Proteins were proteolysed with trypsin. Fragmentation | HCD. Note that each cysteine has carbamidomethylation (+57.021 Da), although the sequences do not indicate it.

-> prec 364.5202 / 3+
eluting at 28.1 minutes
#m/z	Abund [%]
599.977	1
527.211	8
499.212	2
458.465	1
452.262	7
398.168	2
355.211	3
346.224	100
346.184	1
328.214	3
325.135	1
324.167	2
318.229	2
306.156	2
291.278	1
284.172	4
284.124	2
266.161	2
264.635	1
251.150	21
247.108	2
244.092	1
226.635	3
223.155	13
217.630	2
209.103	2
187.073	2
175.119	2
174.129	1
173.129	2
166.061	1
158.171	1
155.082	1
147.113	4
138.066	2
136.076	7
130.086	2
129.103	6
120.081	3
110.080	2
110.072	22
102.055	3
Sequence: PGEGGELPAHK [very high]
Calculated mass: 1090.5407 Da
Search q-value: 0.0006
Order not shown by the fragments: P1-G2
Assignments:
102.055: imm. E
110.072: imm. H
129.103: y1-H2O
130.086: y1-NH3
147.113: y1
155.082: b2
226.635: y4 2+
244.092: GEG internal
266.161: y2-H2O
284.124: b3
284.172: y2
306.156: PAH internal
355.211: y3
398.168: b5
452.262: y4
499.212: a6
527.211: b6